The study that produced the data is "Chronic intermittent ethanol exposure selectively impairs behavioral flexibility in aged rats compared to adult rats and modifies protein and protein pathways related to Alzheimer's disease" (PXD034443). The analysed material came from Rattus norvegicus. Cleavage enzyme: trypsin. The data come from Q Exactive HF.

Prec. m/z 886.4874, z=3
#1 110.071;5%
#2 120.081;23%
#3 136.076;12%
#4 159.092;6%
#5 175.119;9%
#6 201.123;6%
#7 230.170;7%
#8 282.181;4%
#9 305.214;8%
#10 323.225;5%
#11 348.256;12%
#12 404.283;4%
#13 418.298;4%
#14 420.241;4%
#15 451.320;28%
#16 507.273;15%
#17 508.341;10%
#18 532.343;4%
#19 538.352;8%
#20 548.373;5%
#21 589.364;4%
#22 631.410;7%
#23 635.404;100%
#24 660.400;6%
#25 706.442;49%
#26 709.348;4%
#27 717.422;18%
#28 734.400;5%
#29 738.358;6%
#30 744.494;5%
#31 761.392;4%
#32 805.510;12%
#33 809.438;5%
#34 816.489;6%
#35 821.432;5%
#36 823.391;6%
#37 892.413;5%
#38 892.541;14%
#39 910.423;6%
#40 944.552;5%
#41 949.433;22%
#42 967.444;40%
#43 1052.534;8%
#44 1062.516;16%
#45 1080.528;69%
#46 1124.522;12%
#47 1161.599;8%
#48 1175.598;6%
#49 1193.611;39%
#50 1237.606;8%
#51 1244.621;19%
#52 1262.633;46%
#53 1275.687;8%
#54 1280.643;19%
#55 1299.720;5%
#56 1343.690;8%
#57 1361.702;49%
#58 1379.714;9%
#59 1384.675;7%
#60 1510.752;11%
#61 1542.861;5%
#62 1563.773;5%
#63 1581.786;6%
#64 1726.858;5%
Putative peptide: (tmtpro)-DSW(ox)NSGIISVMAALSVAPSK(tmtpro)
Estimated confidence: almost certain
Mods: a TMTpro tag on the N-terminus, oxidation on W3 and a TMTpro tag on K20
Elemental formula: C105[13C]14H195N25[15N]4O36S
Monoisotopic mass: 2656.4391 Da
Bonds covered: 18 of 19
Taxon: Rattus norvegicus
Measured neutral mass: 2656.440 Da
Identified fragments:
#1 110.071;5% ?
#2 120.081;23% ?
#3 136.076;12% ?
#4 159.092;6% imm W
#5 175.119;9% ?
#6 201.123;6% int. IS
#7 230.170;7% ?
#8 282.181;4% ?
#9 305.214;8% cleaved tag
#10 323.225;5% ?
#11 348.256;12% ?
#12 404.283;4% ?
#13 418.298;4% ?
#14 420.241;4% b1
#15 451.320;28% y1
#16 507.273;15% b2
#17 508.341;10% ?
#18 532.343;4% ?
#19 538.352;8% y2
#20 548.373;5% ?
#21 589.364;4% ?
#22 631.410;7% ?
#23 635.404;100% y3
#24 660.400;6% ?
#25 706.442;49% y4
#26 709.348;4% b3
#27 717.422;18% ?
#28 734.400;5% ?
#29 738.358;6% ?
#30 744.494;5% ?
#31 761.392;4% ?
#32 805.510;12% y5
#33 809.438;5% ?
#34 816.489;6% ?
#35 821.432;5% ?
#36 823.391;6% b4
#37 892.413;5% b5-18
#38 892.541;14% y6
#39 910.423;6% b5
#40 944.552;5% ?
#41 949.433;22% b6-18
#42 967.444;40% b6
#43 1052.534;8% a7
#44 1062.516;16% b7-18
#45 1080.528;69% b7
#46 1124.522;12% ?
#47 1161.599;8% ?
#48 1175.598;6% b8-18
#49 1193.611;39% b8
#50 1237.606;8% ?
#51 1244.621;19% ?
#52 1262.633;46% b9-18
#53 1275.687;8% ?
#54 1280.643;19% b9
#55 1299.720;5% ?
#56 1343.690;8% ?
#57 1361.702;49% b10-18
#58 1379.714;9% b10
#59 1384.675;7% ?
#60 1510.752;11% b11
#61 1542.861;5% ?
#62 1563.773;5% b12-18
#63 1581.786;6% b12
#64 1726.858;5% ?